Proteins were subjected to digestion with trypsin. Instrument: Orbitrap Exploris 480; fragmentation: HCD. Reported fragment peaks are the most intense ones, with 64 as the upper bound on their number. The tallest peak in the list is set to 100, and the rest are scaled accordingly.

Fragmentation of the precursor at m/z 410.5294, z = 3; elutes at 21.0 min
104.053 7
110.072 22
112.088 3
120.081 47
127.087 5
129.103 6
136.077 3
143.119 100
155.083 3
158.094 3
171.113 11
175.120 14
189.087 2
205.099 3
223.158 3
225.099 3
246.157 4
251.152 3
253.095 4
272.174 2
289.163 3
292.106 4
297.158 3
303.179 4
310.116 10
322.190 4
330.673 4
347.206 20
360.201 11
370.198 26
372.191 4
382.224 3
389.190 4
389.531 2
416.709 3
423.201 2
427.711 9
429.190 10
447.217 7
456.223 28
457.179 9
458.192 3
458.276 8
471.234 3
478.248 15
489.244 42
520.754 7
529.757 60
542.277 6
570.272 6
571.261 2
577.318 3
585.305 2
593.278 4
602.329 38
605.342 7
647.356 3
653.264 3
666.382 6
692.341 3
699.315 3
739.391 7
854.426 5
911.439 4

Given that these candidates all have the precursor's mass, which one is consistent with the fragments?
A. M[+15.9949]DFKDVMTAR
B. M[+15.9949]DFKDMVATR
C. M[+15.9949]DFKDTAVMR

Selected: A, M[+15.9949]DFKDVMTAR.

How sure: 99%
Identified fragments: 175.120 = y1 | 246.157 = y2 | 347.206 = y3 | 478.248 = y4 | 577.318 = y5 | 289.163 = y5++ | 692.341 = y6 | 653.264 = b5 | 158.094 = y1-NH3 | 104.053 = imm M | 112.088 = imm R-NH3 | 120.081 = imm F
Another precursor seems to contribute: GIFGDHIEANR, 3+, precursor 410.21. Ions: 171.113 = b2 | 360.201 = y3 | 489.244 = y4 | 602.329 = y5 | 739.391 = y6 | 911.439 = y8